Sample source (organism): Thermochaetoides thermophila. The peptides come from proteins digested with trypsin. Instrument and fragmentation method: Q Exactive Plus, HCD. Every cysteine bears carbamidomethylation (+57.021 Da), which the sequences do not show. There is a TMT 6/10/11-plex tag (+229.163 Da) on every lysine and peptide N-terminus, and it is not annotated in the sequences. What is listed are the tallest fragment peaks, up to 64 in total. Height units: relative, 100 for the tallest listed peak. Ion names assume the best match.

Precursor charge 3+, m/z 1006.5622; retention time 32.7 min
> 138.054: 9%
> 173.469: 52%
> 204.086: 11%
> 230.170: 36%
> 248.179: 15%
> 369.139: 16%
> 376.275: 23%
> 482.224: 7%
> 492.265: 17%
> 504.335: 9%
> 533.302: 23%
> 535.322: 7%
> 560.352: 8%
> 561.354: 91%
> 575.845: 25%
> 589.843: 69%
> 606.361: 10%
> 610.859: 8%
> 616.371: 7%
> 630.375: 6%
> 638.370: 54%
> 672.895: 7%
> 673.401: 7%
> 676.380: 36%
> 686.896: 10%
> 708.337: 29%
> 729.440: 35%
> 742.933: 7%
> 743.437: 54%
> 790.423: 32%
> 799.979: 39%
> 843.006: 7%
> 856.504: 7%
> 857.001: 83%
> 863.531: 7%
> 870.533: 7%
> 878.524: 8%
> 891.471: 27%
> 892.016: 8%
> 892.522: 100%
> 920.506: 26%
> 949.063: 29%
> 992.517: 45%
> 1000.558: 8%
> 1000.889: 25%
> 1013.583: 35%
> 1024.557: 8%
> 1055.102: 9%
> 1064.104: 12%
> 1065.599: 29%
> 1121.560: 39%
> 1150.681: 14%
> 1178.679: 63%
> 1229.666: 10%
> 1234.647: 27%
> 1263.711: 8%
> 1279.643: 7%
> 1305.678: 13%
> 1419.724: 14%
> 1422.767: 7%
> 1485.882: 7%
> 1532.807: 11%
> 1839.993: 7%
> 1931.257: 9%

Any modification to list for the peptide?
Yes, as follows: deamidation on N18.

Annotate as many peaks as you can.
376.275 → y(1)
504.335 → y(2)
561.354 → y(3)
676.380 → y(4)
790.423 → y(5)
891.471 → y(6)
992.517 → y(7)
1121.560 → y(8)
1234.647 → y(9)
1305.678 → y(10)
1419.724 → y(11)
1532.807 → y(12)
1839.993 → y(15)
920.506 → y(15)²⁺
1263.711 → y(19)²⁺
492.265 → b(2)
708.337 → b(4)
1065.599 → b(5)
533.302 → b(5)²⁺
1178.679 → b(6)
589.843 → b(6)²⁺
638.370 → b(7)²⁺
686.896 → b(8)²⁺
743.437 → b(9)²⁺
799.979 → b(10)²⁺
857.001 → b(11)²⁺
892.522 → b(12)²⁺
949.063 → b(13)²⁺
1013.583 → b(14)²⁺
1064.104 → b(15)²⁺
1055.102 → b(15)-H2O²⁺
1150.681 → a(6)
1000.558 → precursor-H2O³⁺
1000.889 → precursor-NH3³⁺
535.322 → internal PPILN
606.361 → internal PPILNA
230.170 → intact tag

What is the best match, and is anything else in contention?
FDTDKLPPILNALETTNN[Deamidated]GQK (99%)

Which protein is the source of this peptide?
ATP synthase subunit beta (CTHT_0006240, G0RYC9, Chaetomium thermophilum), residues 67 to 87.